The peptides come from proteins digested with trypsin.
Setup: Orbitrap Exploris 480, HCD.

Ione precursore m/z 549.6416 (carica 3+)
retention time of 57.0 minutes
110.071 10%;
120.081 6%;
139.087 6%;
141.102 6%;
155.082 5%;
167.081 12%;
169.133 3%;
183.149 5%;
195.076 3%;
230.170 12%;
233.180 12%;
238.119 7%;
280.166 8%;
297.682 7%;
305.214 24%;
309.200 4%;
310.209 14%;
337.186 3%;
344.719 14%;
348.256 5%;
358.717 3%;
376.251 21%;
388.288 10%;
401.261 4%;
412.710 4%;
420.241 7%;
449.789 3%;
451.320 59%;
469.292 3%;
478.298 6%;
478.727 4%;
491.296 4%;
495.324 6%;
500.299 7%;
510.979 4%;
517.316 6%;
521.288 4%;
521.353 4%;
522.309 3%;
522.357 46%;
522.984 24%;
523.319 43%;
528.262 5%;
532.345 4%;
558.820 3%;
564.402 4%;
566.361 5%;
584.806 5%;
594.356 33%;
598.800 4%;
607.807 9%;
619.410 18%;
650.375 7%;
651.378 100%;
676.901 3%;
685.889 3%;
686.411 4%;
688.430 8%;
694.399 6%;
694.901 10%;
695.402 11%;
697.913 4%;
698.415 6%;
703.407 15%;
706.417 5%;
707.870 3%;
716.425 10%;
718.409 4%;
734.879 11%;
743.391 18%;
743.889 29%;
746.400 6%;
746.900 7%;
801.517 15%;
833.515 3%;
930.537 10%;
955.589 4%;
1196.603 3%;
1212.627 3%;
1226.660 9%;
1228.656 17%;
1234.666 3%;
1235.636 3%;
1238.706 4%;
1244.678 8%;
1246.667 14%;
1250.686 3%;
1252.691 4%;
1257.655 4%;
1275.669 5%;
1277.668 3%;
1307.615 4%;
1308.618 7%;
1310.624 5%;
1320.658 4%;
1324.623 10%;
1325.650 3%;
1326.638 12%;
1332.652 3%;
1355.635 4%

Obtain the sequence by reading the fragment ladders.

The precursor ion at m/z 549.6416 carries charge 3+, so its neutral mass is 1645.903 Da.

y series, C-terminal residue first, counted from water plus a proton (19.018):
y1 451.320: +432.302 = K(+304.21)
y2 522.357: +71.037 = A
y3 619.410: +97.053 = P
Spacing between the final y ion and MH+: 1027.50 = a stretch of undetermined residues

b series from the N-terminal end, starting value H+ (1.007):
b1 376.251: +375.244 = A with the terminal +304.21
b2 523.319: +147.068 = F
b3 594.356: +71.037 = A
b4 651.378: +57.022 = G
b? 1196.603: +545.225 = a stretch of undetermined residues
The last b ion falls 432.30 short of MH+ minus water, which corresponds to K(+304.21)

Joining the ladders at b 651.378 and y 619.410: 377.13 = a stretch of undetermined residues

So far the sequence reads [+304.2071]-AFAG<gap 377.13>PAK[+304.2071], with masses in place of the unread parts.

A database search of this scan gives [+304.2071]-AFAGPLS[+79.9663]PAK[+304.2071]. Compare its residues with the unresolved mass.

Gap 377.13 -> PLS[+79.9663] (377.135)
Peptide mass: 1645.909 Da (calculated).

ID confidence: 99%
Fragment assignments: b4 651.378 | y1 451.320 | y2 522.357 | b2 523.319 | b3 594.356 | tag ion 305.214 | b1 376.251 | y3 619.410 | y5-H3PO4 801.517 | y4-H3PO4(2+) 344.719 | y3(2+) 310.209 | b7-H3PO4 930.537 | y4-H3PO4 688.430 | a2 495.324 | y7-H3PO4(2+) 478.298 | imm(F) 120.081 | a1 348.256 | a3 566.361 | internal-GP 155.082 | y5-H3PO4(2+) 401.261 | y7-H3PO4 955.589 | y6-H3PO4(2+) 449.789 | b9 1196.603